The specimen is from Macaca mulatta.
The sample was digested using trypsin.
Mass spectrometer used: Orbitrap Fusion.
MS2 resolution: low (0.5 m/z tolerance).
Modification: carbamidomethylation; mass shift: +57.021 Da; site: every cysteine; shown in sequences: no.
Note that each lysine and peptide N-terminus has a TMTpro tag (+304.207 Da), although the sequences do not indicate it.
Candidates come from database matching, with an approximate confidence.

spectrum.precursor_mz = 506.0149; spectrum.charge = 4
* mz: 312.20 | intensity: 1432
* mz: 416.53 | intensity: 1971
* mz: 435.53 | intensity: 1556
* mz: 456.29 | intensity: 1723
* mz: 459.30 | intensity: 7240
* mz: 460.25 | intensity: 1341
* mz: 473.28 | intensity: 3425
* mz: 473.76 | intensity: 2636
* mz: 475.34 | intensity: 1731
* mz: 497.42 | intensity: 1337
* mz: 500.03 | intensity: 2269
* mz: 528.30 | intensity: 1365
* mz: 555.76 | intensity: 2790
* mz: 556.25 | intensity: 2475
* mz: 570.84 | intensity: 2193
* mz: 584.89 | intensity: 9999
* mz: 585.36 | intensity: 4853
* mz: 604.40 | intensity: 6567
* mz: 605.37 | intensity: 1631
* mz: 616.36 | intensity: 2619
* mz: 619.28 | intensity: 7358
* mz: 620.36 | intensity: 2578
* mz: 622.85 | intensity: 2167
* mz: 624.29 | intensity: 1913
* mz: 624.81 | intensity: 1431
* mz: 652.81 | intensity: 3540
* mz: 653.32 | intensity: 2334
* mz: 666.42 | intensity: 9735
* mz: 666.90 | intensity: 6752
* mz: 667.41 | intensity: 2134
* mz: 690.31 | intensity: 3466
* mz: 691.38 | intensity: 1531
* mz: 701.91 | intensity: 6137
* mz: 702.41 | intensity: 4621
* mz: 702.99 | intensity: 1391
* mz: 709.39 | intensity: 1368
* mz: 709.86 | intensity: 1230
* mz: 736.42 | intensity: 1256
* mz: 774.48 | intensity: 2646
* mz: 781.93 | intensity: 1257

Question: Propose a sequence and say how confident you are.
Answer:
1. GLELGHSGLYACFHR - near certain

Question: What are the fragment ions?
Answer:
312.20 → y2
456.29 → b6++
459.30 → y3
460.25 → y3 isotope
473.28 → y12+++
475.34 → b2
500.03 → b7++
528.30 → b8++
555.76 → y9++
584.89 → b9++
604.40 → b3
605.37 → b3 isotope
619.28 → y4
620.36 → y4 isotope
624.29 → y10++
652.81 → y11++
666.42 → b10++
690.31 → y5
691.38 → y5 isotope
701.91 → b11++
709.39 → y12++
774.48 → b5
781.93 → b12++

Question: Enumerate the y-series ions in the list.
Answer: y2, y3, y4, y5, y9, y10, y11 and y12.

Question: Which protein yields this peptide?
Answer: Ciliary neurotrophic factor receptor subunit alpha (CNTFR, F7HC46), residues 107 to 121; it is shared, with other genes numbering 1.